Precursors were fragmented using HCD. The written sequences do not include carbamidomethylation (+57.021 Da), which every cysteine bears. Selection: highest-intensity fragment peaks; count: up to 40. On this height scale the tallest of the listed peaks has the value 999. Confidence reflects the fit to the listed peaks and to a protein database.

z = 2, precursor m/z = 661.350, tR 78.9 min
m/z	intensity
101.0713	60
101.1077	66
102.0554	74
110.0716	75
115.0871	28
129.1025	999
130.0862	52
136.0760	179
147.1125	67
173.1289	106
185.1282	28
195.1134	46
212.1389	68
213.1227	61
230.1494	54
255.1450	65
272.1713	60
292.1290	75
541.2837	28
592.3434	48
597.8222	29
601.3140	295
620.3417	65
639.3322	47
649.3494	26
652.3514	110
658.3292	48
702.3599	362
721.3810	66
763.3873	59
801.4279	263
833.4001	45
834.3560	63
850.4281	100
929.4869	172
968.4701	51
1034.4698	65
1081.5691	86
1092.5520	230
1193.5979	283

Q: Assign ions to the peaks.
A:
272.1713 y2 +PR
601.3140 y5 +PMT
702.3599 y6 +T
801.4279 y7 +V
929.4869 y8 +Q
1092.5520 y9 +Y
1193.5979 y10 +T
230.1494 b2 +KT
620.3417 b5 +YQV
721.3810 b6 +T
255.1450 y2-NH3
212.1389 b2-H2O
213.1227 b2-NH3
101.1077 a1
592.3434 a5
652.3514 prec-H2O²⁺
292.1290 int YQ
101.0713 immonium Q
136.0760 immonium Y

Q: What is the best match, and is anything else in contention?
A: KTYQVTPMTPR (firm, 99%)

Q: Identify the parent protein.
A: Disks large-associated protein 5 (DLGAP5, Q15398), residues 321 to 331.